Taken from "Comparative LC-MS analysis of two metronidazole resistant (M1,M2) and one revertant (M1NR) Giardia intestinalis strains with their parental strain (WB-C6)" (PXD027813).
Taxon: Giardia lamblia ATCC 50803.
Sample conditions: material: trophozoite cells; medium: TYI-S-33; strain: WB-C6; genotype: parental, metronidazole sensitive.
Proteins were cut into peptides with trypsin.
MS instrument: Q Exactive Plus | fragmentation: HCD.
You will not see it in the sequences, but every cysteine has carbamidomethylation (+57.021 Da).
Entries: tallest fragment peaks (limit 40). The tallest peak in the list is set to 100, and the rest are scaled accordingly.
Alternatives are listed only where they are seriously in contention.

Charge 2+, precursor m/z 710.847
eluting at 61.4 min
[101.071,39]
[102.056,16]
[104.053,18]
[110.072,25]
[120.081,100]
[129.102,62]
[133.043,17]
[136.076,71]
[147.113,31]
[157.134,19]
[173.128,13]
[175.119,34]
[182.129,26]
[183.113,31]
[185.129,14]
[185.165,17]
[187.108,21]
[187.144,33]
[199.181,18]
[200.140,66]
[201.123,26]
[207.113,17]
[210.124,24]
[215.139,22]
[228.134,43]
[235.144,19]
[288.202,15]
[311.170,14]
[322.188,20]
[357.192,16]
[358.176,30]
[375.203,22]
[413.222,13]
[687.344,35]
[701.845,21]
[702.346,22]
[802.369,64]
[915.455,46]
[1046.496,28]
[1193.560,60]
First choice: QVFMIDTAENPR
Confidence: very strong, 99%
PTMs: none | Molecular formula: C61H97N17O20S | Theoretical neutral mass: 1419.6816 Da | Share of listed intensity explained: 56% | Bonds covered: 6 of 11 | Protein: Ribosomal protein L3 (GL50803_0016525, A8BRZ3) | Location: 281-292
Assigned peaks:
101.07 a1
102.06 Imm-E
104.05 Imm-M
120.08 Imm-F
175.12 y1
200.14 a2
210.12 b2-H2O
228.13 b2
357.19 b3-H2O
358.18 b3-NH3
375.20 b3
687.34 y6
701.85 precursor-H2O++
702.35 precursor-H2O++ isotope
802.37 y7
915.46 y8
1046.50 y9
1193.56 y10